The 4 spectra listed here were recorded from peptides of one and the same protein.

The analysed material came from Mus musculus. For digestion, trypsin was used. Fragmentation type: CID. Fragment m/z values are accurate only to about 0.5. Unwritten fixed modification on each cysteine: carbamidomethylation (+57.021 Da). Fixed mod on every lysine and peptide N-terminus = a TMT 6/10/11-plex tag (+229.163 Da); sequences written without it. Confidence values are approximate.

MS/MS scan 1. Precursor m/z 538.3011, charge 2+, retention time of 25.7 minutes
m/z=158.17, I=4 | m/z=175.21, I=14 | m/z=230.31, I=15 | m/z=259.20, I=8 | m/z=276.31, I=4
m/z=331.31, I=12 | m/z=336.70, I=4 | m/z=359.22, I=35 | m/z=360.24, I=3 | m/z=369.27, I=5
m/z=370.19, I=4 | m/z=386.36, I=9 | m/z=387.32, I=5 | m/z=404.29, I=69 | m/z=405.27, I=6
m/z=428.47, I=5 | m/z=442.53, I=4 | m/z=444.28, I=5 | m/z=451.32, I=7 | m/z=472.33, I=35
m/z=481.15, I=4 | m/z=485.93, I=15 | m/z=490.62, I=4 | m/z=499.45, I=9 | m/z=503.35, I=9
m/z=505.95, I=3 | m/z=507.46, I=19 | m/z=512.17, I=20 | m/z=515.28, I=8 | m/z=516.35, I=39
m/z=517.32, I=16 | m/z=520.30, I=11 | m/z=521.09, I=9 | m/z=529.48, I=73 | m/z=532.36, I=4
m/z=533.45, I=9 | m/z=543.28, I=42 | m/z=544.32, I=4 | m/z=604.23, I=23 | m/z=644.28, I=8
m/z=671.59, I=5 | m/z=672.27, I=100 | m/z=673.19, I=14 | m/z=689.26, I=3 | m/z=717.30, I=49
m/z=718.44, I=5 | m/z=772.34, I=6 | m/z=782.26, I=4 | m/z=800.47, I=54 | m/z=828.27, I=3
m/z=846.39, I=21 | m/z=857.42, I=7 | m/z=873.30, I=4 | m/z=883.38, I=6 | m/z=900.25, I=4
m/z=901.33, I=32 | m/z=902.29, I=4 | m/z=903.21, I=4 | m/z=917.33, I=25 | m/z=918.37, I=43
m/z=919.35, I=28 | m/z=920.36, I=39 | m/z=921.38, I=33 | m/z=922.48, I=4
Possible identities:
* ELAEQTR, 0.99
Peak identities: 158.17 -> y1-NH3; 175.21 -> y1; 259.20 -> y2-NH3; 276.31 -> y2; 331.31 -> a1; 359.22 -> b1; 360.24 -> b1+i; 404.29 -> y3; 405.27 -> y3+i; 444.28 -> a2; 472.33 -> b2; 529.48 -> precursor-H2O^2; 533.45 -> y4; 543.28 -> b3; 544.32 -> b3+i; 604.23 -> y5; 672.27 -> b4; 673.19 -> b4+i; 717.30 -> y6; 718.44 -> y6+i; 782.26 -> b5-H2O; 800.47 -> b5; 883.38 -> b6-H2O; 901.33 -> b6; 902.29 -> b6+i

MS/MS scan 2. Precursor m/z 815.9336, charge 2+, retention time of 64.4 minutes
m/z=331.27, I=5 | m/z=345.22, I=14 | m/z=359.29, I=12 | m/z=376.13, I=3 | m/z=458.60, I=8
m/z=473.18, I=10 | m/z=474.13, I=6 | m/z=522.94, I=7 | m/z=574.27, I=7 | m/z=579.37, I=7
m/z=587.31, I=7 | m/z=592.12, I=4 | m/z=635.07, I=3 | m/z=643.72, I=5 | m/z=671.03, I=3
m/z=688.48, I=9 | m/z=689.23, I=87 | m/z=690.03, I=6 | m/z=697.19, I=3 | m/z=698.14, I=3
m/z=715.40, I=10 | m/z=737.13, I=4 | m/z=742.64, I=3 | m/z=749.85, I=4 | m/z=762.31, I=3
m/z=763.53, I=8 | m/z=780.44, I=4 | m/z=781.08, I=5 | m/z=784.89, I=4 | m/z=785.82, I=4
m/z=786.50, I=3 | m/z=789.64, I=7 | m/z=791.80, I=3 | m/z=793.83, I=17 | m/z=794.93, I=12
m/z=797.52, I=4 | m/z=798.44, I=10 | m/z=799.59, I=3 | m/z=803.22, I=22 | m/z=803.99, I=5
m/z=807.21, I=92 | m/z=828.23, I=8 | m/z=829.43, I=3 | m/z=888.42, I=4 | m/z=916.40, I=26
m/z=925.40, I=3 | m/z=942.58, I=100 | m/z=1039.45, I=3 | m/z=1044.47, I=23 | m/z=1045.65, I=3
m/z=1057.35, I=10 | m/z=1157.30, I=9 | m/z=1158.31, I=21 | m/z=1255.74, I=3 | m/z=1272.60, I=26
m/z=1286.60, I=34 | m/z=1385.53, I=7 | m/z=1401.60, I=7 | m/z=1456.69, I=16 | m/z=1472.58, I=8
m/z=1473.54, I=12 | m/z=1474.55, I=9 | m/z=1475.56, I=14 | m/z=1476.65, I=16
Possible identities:
* ENTDNIQLEVAR, 0.99
Peak identities: 331.27 -> a1; 345.22 -> y3; 359.29 -> b1; 473.18 -> b2; 574.27 -> b3; 587.31 -> y5; 689.23 -> b4; 715.40 -> y6; 803.22 -> b5; 807.21 -> precursor-H2O^2; 888.42 -> a6; 916.40 -> b6; 925.40 -> y8-NH3; 942.58 -> y8; 1039.45 -> y9-H2O; 1044.47 -> b7; 1045.65 -> b7+i; 1272.60 -> y11; 1286.60 -> b9; 1385.53 -> b10; 1456.69 -> b11

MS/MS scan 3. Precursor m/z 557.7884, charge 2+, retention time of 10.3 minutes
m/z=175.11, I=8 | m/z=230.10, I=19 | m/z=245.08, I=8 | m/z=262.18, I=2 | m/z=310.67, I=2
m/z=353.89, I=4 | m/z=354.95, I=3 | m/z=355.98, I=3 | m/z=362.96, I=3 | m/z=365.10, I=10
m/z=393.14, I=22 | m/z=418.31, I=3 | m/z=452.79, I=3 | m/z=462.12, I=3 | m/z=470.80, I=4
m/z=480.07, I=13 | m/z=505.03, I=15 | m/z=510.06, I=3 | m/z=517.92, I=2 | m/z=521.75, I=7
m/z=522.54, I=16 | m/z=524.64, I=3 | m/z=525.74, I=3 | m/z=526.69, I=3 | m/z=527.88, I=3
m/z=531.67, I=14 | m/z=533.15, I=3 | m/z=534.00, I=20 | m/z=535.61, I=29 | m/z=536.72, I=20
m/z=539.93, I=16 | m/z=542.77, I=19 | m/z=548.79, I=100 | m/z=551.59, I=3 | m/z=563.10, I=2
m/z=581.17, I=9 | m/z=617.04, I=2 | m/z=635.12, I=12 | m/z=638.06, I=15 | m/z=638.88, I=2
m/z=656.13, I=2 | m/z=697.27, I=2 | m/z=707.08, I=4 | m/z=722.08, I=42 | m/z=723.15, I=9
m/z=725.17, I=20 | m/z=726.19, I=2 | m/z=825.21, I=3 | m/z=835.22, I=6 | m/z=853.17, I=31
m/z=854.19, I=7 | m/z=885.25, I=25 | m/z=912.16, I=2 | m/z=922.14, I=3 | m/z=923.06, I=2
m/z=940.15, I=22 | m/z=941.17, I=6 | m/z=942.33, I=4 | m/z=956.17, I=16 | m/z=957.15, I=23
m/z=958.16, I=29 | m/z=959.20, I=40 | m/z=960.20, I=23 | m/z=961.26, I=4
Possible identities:
* YSTGSQSR, 0.99
Peak identities: 230.10 -> y4-H2O^2; 365.10 -> a1; 393.14 -> b1; 462.12 -> b2-H2O; 480.07 -> b2; 534.00 -> y5; 548.79 -> precursor-H2O^2; 563.10 -> b3-H2O; 581.17 -> b3; 617.04 -> y6-H2O; 635.12 -> y6; 638.06 -> b4; 638.88 -> b4+i; 707.08 -> b5-H2O; 722.08 -> y7; 723.15 -> y7+i; 725.17 -> b5; 726.19 -> b5+i; 825.21 -> a6; 835.22 -> b6-H2O; 853.17 -> b6; 854.19 -> b6+i; 922.14 -> b7-H2O; 923.06 -> b7-H2O+i; 940.15 -> b7; 941.17 -> b7+i

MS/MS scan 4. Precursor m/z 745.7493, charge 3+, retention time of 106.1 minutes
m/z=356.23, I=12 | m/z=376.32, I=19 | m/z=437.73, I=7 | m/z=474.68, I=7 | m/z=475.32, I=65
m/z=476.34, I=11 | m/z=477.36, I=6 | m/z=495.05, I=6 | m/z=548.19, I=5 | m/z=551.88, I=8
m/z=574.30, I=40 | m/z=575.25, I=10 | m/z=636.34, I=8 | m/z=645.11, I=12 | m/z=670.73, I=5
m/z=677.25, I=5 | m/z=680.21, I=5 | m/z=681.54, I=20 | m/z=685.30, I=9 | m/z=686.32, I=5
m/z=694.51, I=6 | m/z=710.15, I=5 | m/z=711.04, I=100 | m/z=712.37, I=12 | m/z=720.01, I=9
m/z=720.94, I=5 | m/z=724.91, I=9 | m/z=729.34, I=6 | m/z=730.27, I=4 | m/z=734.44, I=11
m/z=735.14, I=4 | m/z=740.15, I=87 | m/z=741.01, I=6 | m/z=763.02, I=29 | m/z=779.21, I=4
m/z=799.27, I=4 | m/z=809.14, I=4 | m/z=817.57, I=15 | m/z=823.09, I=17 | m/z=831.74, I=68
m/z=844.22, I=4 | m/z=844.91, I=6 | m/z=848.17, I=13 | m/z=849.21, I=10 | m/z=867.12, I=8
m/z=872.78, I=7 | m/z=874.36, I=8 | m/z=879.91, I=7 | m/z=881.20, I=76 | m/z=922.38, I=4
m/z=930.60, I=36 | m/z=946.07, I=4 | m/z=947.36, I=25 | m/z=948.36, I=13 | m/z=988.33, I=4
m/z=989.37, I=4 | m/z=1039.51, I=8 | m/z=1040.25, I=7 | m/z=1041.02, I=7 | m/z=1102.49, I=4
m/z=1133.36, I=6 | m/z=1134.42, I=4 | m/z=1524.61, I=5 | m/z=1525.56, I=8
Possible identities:
* DNLLYVWNNYHVVK, 0.99
Peak identities: 356.23 -> y4^2; 376.32 -> y1; 437.73 -> y5^2; 475.32 -> y2; 476.34 -> y2+i; 551.88 -> y7^2; 574.30 -> y3; 575.25 -> y3+i; 645.11 -> y8^2; 681.54 -> b9^2; 685.30 -> b4; 686.32 -> b4+i; 711.04 -> y4; 763.02 -> b10^2; 831.74 -> b11^2; 848.17 -> b5; 874.36 -> y5; 881.20 -> b12^2; 930.60 -> b13^2; 946.07 -> y13^2; 947.36 -> b6; 948.36 -> b6+i; 988.33 -> y6; 1102.49 -> y7; 1133.36 -> b7; 1134.42 -> b7+i; 1524.61 -> b10

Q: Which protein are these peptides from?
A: Adhesion G protein-coupled receptor L3 (Adgrl3, Q80TS3).